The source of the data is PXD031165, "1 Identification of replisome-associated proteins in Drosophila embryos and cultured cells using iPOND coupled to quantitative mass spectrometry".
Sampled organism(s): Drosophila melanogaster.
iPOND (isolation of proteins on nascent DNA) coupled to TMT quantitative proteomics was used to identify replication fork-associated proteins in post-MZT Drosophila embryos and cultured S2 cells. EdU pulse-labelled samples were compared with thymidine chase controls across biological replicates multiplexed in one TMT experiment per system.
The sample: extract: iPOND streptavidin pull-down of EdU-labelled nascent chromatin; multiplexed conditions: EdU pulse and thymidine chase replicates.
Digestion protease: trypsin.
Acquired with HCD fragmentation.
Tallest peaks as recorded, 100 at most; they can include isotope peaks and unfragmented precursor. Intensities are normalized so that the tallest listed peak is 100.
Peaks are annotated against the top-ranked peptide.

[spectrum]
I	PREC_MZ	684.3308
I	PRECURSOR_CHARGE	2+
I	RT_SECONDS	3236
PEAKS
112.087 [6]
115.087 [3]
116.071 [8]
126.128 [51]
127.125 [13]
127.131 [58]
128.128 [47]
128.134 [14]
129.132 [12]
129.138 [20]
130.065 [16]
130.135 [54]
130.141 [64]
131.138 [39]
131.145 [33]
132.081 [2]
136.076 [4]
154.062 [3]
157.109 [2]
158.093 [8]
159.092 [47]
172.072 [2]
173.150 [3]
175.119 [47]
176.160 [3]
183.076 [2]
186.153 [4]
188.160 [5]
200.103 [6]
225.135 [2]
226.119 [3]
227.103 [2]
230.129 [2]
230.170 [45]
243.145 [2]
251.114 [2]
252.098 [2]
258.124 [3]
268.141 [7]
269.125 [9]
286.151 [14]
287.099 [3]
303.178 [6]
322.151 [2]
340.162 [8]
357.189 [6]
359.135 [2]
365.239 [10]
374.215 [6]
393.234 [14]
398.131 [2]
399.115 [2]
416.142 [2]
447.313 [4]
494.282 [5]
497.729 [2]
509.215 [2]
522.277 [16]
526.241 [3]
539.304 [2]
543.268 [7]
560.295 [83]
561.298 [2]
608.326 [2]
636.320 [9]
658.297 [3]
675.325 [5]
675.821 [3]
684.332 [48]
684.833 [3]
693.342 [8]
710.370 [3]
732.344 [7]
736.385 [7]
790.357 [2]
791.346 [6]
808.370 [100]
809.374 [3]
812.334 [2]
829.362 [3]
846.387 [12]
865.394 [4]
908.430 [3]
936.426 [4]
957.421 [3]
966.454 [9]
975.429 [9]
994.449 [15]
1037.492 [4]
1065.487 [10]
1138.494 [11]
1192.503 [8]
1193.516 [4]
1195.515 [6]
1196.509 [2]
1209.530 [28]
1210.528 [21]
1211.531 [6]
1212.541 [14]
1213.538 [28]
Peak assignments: 175.119: y1 | 303.178: y2 | 374.215: y3 | 560.295: y4 | 675.325: y5 | 732.344: y6 | 846.387: y7 | 975.429: y8 | 393.234: b1 | 522.277: b2 | 636.320: b3 | 693.342: b4 | 808.370: b5 | 994.449: b6 | 1065.487: b7 | 157.109: y1-H2O | 158.093: y1-NH3 | 286.151: y2-NH3 | 357.189: y3-NH3 | 543.268: y4-NH3 | 658.297: y5-NH3 | 829.362: y7-NH3 | 957.421: y8-H2O | 790.357: b5-H2O | 791.346: b5-NH3 | 365.239: a1 | 494.282: a2 | 608.326: a3 | 966.454: a6 | 1037.492: a7 | 684.332: precursor++ | 172.072: internal NG | 200.103: internal AQ | 230.129: internal WA-CO | 258.124: internal WA | 287.099: internal NGD | 359.135: internal GDW | 416.142: internal ENGD | 112.087: imm R-NH3 | 136.076: imm Y | 159.092: imm W | 230.170: tag ion | 126.128: reporter | 127.125: reporter | 127.131: reporter | 128.128: reporter | 128.134: reporter | 129.132: reporter | 129.138: reporter | 130.135: reporter | 130.141: reporter | 131.138: reporter | 131.145: reporter | 561.298: y4 M+1 | 684.833: precursor++ M+1 | 809.374: b5 M+1
Call: [+229.1629]-YENGDWAQR [confident, 99%]
Modified residues: a TMT 6/10/11-plex tag on the N-terminus | Precursor error: +0.1 ppm | Matched intensity: 80% | Bonds covered: 8 of 8